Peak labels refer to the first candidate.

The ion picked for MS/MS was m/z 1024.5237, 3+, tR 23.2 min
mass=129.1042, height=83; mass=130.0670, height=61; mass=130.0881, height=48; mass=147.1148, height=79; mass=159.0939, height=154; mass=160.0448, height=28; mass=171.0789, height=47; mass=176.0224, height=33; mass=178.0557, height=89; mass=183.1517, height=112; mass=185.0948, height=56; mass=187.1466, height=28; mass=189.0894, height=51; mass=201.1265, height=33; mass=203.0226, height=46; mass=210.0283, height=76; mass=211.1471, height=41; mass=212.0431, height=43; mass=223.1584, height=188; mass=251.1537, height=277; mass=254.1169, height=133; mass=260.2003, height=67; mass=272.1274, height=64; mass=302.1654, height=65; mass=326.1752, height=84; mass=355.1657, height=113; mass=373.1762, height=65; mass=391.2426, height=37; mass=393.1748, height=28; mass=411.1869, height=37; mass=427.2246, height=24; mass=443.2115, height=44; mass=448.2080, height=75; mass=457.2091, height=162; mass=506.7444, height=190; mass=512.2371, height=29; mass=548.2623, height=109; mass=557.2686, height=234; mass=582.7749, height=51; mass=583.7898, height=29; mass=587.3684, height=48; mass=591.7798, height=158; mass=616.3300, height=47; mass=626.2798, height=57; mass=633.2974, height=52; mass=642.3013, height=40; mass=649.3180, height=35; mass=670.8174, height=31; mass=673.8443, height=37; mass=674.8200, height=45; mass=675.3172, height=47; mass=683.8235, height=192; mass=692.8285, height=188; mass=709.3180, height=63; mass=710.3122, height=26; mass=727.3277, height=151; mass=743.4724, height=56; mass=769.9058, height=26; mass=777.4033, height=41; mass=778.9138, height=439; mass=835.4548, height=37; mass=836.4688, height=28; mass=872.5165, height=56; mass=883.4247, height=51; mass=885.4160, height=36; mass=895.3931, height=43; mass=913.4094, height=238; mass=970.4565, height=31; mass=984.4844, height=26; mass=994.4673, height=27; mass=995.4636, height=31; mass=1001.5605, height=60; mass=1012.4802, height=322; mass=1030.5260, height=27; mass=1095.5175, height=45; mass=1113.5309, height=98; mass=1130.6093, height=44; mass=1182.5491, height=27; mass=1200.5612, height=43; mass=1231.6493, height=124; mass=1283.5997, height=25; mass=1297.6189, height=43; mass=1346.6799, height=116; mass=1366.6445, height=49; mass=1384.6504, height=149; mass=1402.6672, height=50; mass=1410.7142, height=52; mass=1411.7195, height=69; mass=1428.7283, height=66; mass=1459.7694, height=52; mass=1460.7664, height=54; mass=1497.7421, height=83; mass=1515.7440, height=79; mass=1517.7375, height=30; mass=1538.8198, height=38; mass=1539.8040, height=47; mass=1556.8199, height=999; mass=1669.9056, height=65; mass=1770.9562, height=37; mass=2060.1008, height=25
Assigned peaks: 129.1042 (y1-H2O), 130.0881 (y1-NH3), 147.1148 (y1), 159.0939 (Imm-W), 171.0789 (internal TS-H2O), 183.1517 (internal IP-CO), 189.0894 (internal TS), 201.1265 (internal VT), 211.1471 (internal IP), 223.1584 (a2), 251.1537 (b2), 260.2003 (y2), 326.1752 (internal PID), 355.1657 (b6-H2O^2), 391.2426 (y3), 393.1748 (b3-H2O), 411.1869 (b3), 427.2246 (internal PIDT), 448.2080 (b7-H2O^2), 457.2091 (b7^2), 506.7444 (b8^2), 512.2371 (b4), 548.2623 (b9-H2O^2), 557.2686 (b9^2), 587.3684 (y5), 591.7798 (b10-H2O^2), 616.3300 (y10^2), 626.2798 (b5), 642.3013 (b11-H2O^2), 673.8443 (y11^2), 692.8285 (b12-H2O^2), 709.3180 (b6-H2O), 727.3277 (b6), 743.4724 (y6), 769.9058 (y13-H2O^2), 778.9138 (y13^2), 835.4548 (y14^2), 872.5165 (y7), 885.4160 (a7), 895.3931 (b7-H2O), 913.4094 (b7), 984.4844 (a8), 994.4673 (b8-H2O), 995.4636 (b8-H2O+i), 1001.5605 (y8), 1012.4802 (b8), 1095.5175 (b9-H2O), 1113.5309 (b9), 1130.6093 (y9), 1182.5491 (b10-H2O), 1200.5612 (b10), 1231.6493 (y10), 1283.5997 (b11-H2O), 1346.6799 (y11), 1384.6504 (b12-H2O), 1402.6672 (b12), 1459.7694 (y12), 1460.7664 (y12+i), 1497.7421 (b13-H2O), 1515.7440 (b13), 1538.8198 (y13-H2O), 1539.8040 (y13-NH3), 1556.8199 (y13), 1669.9056 (y14), 1770.9562 (y15), 2060.1008 (y18)
Top candidate: HLC[Carbamidomethyl]TNTWVTSTTIPIDTEEERPVMLK (prob. 90%)
Mods: carbamidomethylation on C3; Molecular formula: C133H215N35O44S2; Monoisotopic mass: 3070.5104 Da; Intensity explained: 79%; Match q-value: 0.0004; From protein: Inositol 1,4,5-trisphosphate-gated calcium channel ITPR2 (Itpr2, Q9Z329); Residues: 391-416; Neutral mass: 3070.549 Da

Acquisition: The sample was obtained from Mus musculus. Recorded for this sample: material: testis lysate; treatment: immunoprecipitation with anti-SMG7. Peptides were generated by digestion with trypsin. Instrument: LTQ Orbitrap Elite, HCD.